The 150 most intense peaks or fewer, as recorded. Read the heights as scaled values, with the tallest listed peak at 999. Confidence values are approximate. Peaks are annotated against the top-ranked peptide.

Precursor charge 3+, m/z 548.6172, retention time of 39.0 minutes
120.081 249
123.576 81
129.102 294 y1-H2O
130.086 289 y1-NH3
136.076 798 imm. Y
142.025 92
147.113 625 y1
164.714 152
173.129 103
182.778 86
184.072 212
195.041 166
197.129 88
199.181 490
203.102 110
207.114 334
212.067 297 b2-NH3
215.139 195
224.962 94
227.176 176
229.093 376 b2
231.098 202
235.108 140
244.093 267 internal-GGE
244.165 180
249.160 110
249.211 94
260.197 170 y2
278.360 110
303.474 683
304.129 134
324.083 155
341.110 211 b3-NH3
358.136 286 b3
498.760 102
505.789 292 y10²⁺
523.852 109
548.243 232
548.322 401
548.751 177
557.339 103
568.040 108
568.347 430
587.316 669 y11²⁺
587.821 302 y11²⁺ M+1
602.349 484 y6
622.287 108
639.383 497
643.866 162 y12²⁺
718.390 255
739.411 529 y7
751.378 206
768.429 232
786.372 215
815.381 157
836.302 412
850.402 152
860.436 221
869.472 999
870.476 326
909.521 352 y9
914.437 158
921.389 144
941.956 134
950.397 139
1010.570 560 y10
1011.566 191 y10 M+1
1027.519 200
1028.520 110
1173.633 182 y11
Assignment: NNEIYTGIHGGEVIK
Conf.: 99%
PTMs: none
Molecular formula: C72H114N20O24
Theoretical neutral mass: 1642.8315 Da
Intensity explained: 41%
Bonds covered: 9 of 14
From protein: Adipocyte plasma membrane-associated protein Hemomucin (Hmu, Q9VB46)
Precursor neutral mass: 1642.830 Da

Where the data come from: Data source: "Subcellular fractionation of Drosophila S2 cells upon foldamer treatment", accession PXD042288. Organism: Drosophila melanogaster. The sample: material: cultured cells; medium: Schneider's Drosophila medium; time: 48 h. For digestion, trypsin was used. Instrument: Q Exactive HF; fragmentation: HCD.